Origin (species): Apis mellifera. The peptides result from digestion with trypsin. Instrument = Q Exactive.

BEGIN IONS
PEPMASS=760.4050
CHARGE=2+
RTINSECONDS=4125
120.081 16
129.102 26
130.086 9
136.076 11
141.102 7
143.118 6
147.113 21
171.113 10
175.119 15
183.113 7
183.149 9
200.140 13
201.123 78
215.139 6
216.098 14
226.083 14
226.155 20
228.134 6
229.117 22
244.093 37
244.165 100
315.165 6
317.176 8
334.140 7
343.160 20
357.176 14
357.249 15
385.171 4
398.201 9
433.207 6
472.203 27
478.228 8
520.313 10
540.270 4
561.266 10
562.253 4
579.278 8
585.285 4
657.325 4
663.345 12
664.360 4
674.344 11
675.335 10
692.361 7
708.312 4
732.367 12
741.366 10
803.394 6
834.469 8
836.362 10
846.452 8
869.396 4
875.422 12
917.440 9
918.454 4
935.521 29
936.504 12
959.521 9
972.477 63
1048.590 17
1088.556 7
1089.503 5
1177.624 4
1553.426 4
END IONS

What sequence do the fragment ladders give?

A neutral mass of 1518.795 Da follows from the precursor at m/z 760.4050 with charge 2+.

y series, read from the C-terminus, beginning at water plus a proton (19.018):
y1 147.113: +128.095 = K
y2 244.165: +97.052 = P
y3 357.249: +113.084 = L/I
y4 520.313: +163.064 = Y
y 834.469: +314.156 = a mass that would fit K + W, or Q + W
y 935.521: +101.052 = T
y 1048.590: +113.069 = L/I
Beyond the last y ion, up to the whole peptide (MH+): 471.21 = a stretch of undetermined residues

b ladder, starting at 1.007 for a proton, read from the N-terminus:
b2 229.117: +228.110 = a mass that would fit D + L/I, or E + V, or M + P
b3 343.160: +114.043 = N
b4 472.203: +129.043 = E
b5 585.285: +113.082 = L/I

These singly charged ions give only part of the sequence: <228.110>NELT<314.156>YLPK. Read L as L or I.

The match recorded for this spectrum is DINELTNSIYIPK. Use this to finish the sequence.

The gap of 228.110 is DI, calculated 228.111.
The gap of 314.156 is NSI, calculated 314.159.
Whole peptide: calculated 1518.793 Da, measured 1518.795.

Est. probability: 99%
Explained peaks: 147.113: y1, 244.165: y2, 357.249: y3, 520.313: y4, 834.469: y7, 935.521: y8, 1048.590: y9, 229.117: b2, 343.160: b3, 472.203: b4, 585.285: b5, 129.102: y1-H2O, 130.086: y1-NH3, 226.155: y2-H2O, 869.396: b8-H2O, 201.123: a2, 315.165: a3, 200.140: internal IN-CO, 215.139: internal LT, 216.098: internal TN, 226.083: internal NE-H2O, 228.134: internal IN, 244.093: internal NE, 357.176: internal INE, 478.228: internal NSIY, 136.076: imm(Y)